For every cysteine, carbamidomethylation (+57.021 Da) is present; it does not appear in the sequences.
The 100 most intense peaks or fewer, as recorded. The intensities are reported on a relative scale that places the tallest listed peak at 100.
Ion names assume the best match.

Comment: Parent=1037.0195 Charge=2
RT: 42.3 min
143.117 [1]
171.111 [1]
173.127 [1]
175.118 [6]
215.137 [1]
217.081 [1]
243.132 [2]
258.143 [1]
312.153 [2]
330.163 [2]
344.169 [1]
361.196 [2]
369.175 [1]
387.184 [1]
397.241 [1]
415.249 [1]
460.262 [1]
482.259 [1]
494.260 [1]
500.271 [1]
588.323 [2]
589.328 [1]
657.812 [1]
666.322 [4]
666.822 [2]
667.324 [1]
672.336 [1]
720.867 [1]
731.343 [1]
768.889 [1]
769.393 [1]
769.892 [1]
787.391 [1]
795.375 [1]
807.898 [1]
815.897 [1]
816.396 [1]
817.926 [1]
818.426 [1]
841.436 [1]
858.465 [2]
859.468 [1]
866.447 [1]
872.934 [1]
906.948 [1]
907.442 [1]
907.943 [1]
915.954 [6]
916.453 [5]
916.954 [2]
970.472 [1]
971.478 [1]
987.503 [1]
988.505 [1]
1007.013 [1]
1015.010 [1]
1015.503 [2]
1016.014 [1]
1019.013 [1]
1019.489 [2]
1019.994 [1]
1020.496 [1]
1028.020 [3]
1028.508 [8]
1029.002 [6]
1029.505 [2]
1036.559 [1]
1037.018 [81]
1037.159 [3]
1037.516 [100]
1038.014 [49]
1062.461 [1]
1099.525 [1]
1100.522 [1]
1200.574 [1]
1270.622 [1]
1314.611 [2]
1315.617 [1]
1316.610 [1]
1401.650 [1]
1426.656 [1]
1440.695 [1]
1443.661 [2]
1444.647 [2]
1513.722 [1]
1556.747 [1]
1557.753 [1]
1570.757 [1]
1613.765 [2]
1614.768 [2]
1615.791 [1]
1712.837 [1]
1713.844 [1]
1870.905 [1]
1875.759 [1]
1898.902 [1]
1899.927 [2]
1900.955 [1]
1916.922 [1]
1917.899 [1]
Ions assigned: 175.118 [y1], 361.196 [y2], 460.262 [y3], 588.323 [y4], 858.465 [y6], 987.503 [y7], 666.322 [y10²⁺], 787.391 [y12²⁺], 815.897 [y13²⁺], 915.954 [y15²⁺], 243.132 [b2], 330.163 [b3], 500.271 [b5], 1613.765 [b14], 1712.837 [b15], 1898.902 [b16], 344.169 [y2-NH3], 841.436 [y6-NH3], 970.472 [y7-NH3], 1099.525 [y8-NH3], 1200.574 [y9-NH3], 1314.611 [y10-NH3], 657.812 [y10-NH3²⁺], 1443.661 [y11-NH3], 1556.747 [y12-NH3], 906.948 [y15-H2O²⁺], 907.442 [y15-NH3²⁺], 312.153 [b3-H2O], 482.259 [b5-H2O], 215.137 [a2], 1870.905 [a16], 1028.020 [p-H2O²⁺], 1028.508 [p-NH3²⁺], 1037.018 [p²⁺], 143.117 [int. IG-CO], 171.111 [int. IG], 217.081 [int. ES], 258.143 [int. SIG], 387.184 [int. ESIG], 589.328 [y4 M+1], 666.822 [y10²⁺ M+1], 667.324 [y10²⁺ M+2], 816.396 [y13²⁺ M+1], 859.468 [y6 M+1], 907.943 [y15-NH3²⁺ M+1], 916.453 [y15²⁺ M+1], 916.954 [y15²⁺ M+2], 971.478 [y7-NH3 M+1], 988.505 [y7 M+1], 1029.002 [p-NH3²⁺ M+1], 1029.505 [p-NH3²⁺ M+2], 1037.516 [p²⁺ M+1], 1038.014 [p²⁺ M+2], 1100.522 [y8-NH3 M+1], 1315.617 [y10-NH3 M+1], 1316.610 [y10-NH3 M+2], 1557.753 [y12-NH3 M+1], 1614.768 [b14 M+1], 1713.844 [b15 M+1]
Rank 1: LESIGLENTEENRQVWR [very strong]
Explained intensity: 92% | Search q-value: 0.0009 | Protein match: Fructose-bisphosphate aldolase (FbaC5, B7GE67) | Protein positions: 81-97 | Taxon: Phaeodactylum tricornutum | Observed mass: 2072.024 Da | Stretches of unproven order: L1-E2, L6-E7, N8-E10, N12-R13

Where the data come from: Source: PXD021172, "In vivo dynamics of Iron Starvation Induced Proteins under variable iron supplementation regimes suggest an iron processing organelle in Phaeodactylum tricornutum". The sample under study is from Phaeodactylum tricornutum. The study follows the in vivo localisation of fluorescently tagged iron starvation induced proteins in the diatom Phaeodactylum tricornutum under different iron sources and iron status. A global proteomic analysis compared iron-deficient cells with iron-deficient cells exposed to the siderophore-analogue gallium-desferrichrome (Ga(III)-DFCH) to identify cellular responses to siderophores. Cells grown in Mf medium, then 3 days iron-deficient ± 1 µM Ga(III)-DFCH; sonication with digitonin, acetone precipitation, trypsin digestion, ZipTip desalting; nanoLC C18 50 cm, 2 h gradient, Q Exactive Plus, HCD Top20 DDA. Conditions of this sample: material: cells. The protease here was trypsin. The spectra were recorded on Q Exactive Plus.